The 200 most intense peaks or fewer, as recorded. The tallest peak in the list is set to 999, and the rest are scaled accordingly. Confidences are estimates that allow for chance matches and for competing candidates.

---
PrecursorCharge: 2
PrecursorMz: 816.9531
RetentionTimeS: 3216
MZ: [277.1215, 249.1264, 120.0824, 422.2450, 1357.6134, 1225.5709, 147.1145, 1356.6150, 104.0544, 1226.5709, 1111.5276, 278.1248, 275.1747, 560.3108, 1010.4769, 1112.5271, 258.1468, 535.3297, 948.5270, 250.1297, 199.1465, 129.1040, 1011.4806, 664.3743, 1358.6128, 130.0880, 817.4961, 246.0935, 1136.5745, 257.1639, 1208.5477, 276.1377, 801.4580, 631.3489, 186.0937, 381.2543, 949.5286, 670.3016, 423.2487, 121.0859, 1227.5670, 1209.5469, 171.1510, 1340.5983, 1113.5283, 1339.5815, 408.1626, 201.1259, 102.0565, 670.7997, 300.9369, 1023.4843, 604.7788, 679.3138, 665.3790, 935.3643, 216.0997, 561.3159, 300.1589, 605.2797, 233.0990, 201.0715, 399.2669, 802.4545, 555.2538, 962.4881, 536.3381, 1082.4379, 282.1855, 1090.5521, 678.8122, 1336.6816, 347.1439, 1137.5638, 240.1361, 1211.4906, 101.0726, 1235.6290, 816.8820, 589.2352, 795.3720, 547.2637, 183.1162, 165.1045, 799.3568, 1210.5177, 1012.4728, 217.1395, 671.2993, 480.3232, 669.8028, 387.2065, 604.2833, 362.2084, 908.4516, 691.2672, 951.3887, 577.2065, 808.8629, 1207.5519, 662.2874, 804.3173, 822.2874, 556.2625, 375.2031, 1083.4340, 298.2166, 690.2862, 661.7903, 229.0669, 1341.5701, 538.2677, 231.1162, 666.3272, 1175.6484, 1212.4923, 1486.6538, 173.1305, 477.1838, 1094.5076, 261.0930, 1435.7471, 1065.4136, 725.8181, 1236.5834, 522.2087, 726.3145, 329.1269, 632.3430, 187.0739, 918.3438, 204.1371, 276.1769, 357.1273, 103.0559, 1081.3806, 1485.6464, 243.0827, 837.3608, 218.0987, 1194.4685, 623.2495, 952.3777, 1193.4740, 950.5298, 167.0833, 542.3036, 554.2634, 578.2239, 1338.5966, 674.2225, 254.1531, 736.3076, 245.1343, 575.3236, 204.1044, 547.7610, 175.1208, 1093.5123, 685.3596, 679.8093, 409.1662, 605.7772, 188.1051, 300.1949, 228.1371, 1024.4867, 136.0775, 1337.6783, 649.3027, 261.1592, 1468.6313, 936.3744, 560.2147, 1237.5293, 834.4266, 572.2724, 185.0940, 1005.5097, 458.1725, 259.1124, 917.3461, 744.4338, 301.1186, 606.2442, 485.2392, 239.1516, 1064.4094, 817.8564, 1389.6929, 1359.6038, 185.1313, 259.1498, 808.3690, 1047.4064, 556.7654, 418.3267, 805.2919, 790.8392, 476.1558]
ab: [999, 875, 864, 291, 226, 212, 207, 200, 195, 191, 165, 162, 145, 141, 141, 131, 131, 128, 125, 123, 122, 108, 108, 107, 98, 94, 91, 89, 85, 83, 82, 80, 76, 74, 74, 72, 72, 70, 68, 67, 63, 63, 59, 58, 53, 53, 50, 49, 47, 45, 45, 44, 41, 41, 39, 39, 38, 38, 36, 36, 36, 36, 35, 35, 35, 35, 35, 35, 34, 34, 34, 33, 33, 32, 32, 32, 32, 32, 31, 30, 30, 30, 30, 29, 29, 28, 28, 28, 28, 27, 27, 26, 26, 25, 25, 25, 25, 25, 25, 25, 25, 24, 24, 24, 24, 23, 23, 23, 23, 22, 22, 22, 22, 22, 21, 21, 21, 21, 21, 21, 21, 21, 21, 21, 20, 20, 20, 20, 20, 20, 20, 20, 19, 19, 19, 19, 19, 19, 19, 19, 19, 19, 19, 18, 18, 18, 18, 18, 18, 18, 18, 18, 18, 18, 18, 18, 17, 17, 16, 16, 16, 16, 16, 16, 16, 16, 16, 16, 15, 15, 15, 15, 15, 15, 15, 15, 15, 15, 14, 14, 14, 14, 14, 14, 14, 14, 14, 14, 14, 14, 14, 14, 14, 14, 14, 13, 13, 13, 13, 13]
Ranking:
#1 LSAGENIFGLAPTGTGK (medium)
Observed mass: 1631.892 Da
Assigned peaks: imm(E) (102.0565); imm(F) (120.0824); imm(F)+i (121.0859); y1-H2O (129.1040); y1-NH3 (130.0880); y1 (147.1145); a2 (173.1305); b2-H2O (183.1162); b2 (201.1259); y2 (204.1371); SAG internal (216.0997); b3-H2O (254.1531); LAP internal (282.1855); GEN internal (301.1186); y4 (362.2084); y6-H2O (542.3036); b6-H2O (554.2634); b6-NH3 (555.2538); b6-NH3+i (556.2625); y6 (560.3108); y6+i (561.3159); b6 (572.2724); y7 (631.3489); b7 (685.3596); y8 (744.4338); y9 (801.4580); y9+i (802.4545); y10 (948.5270); y10+i (949.5286); y10+2i (950.5298); y12 (1175.6484)

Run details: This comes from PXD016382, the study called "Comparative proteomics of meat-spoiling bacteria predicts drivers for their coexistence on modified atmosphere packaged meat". The sample: material: bacterial cells; medium: meat simulation medium; time: exponential growth phase. For digestion, trypsin was used. Setup: Q Exactive HF-X, HCD.